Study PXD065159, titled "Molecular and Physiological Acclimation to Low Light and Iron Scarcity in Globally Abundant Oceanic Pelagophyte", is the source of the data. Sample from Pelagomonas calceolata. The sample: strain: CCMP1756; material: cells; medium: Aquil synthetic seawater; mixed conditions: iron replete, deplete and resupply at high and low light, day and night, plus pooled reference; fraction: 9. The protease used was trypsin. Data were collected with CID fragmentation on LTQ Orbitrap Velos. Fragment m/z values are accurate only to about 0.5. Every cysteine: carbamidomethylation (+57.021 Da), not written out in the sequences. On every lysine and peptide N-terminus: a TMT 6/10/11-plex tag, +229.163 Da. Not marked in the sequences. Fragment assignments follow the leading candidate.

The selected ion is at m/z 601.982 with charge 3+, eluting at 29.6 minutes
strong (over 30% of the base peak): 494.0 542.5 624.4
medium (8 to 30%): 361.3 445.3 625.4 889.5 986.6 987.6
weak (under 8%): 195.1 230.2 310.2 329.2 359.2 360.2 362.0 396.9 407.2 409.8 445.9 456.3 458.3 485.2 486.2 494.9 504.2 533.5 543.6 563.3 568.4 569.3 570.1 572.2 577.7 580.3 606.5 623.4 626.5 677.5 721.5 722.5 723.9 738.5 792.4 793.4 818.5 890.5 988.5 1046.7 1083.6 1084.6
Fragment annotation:
329.2 y3+
792.4 y7+
396.9 y7++
889.5 y8+
445.3 y8++
986.6 y9+
494.0 y9++
1083.6 y10+
542.5 y10++
359.2 b1+
456.3 b2+
624.4 b4+
721.5 b5+
361.3 b5++
409.8 b6++
360.2 b1+ isotope
625.4 b4+ isotope
722.5 b5+ isotope
793.4 y7+ isotope
890.5 y8+ isotope
987.6 y9+ isotope
1084.6 y10+ isotope
Shortlist:
* EPPAPPPPPDNHPGR (prob. 99%)
PTMs: only the fixed ones | Matched intensity: 87% | Bond coverage: 8 of 14 | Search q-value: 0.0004 | Observed mass: 1802.924 Da | Residues the ladder does not order: P3-A4, P9-H12, P13-R15